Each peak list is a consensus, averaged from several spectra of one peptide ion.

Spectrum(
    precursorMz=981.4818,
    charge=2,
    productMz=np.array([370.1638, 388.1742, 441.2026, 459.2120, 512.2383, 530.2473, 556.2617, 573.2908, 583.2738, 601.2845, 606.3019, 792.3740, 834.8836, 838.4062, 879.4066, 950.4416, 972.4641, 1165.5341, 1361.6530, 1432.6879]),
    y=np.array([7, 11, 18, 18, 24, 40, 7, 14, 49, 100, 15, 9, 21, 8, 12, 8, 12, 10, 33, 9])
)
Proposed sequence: TGGATAAAPVSQASWGSLDSK (almost certain)
Intensity explained: 93%; Bond coverage: 10 of 20
Peak assignments: 601.2845 [b8] | 583.2738 [y11++] | 530.2473 [b7] | 1361.6530 [y13] | 512.2383 [b7-H2O] | 441.2026 [b6-H2O] | 459.2120 [b6] | 606.3019 [y6] | 573.2908 [a8] | 972.4641 [precursor-H2O++] | 879.4066 [y8] | 388.1742 [b5] | 1165.5341 [y11] | 1432.6879 [y14] | 792.3740 [y7] | 838.4062 [y17++] | 950.4416 [y9] | 370.1638 [b5-H2O]

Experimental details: The analysed material came from Zea mays. Fragmentation type: CID.